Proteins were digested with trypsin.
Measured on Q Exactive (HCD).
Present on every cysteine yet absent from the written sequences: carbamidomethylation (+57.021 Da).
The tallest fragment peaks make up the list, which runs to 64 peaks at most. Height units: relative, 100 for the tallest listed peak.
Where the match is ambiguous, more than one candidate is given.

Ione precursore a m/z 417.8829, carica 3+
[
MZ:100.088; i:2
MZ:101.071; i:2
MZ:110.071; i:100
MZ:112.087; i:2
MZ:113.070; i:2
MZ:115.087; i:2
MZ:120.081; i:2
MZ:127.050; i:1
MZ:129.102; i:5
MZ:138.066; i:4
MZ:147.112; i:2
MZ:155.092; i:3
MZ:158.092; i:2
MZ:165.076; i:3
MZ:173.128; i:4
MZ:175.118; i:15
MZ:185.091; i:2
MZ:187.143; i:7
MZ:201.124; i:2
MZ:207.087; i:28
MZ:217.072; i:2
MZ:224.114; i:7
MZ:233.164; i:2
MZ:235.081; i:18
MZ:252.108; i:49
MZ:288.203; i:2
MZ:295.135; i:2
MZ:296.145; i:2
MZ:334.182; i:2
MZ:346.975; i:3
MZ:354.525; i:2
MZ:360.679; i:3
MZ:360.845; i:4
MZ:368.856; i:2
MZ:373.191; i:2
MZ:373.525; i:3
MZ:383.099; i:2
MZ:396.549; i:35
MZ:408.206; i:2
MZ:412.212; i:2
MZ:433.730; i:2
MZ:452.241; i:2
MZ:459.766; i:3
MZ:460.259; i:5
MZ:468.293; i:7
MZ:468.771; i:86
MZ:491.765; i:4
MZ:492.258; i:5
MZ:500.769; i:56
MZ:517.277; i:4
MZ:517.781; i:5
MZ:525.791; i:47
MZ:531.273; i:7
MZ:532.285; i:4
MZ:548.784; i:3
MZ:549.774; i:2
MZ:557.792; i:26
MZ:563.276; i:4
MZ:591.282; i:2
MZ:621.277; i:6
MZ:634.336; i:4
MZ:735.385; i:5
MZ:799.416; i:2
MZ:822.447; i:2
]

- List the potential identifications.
  HNPSQRPM[Oxidation]LR - confident, 99%

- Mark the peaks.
  101.07 is immonium Q, 110.07 is immonium H, 112.09 is immonium R-NH3, 158.09 is y1-NH3, 175.12 is y1, 185.09 is int(PS), 224.11 is a2, 235.08 is b2-NH3, 252.11 is b2, 288.20 is y2, 334.18 is y8³⁺, 360.68 is b6²⁺, 396.55 is precursor-CH4SO³⁺, 412.21 is precursor-NH3³⁺, 452.24 is y7²⁺, 468.29 is y4-CH4SO, 468.77 is y8-CH4SO²⁺, 491.77 is y8-H2O²⁺, 492.26 is y8-NH3²⁺, 500.77 is y8²⁺, 525.79 is y9-CH4SO²⁺, 532.29 is y4, 548.78 is y9-H2O²⁺, 557.79 is y9²⁺, 799.42 is y6-NH3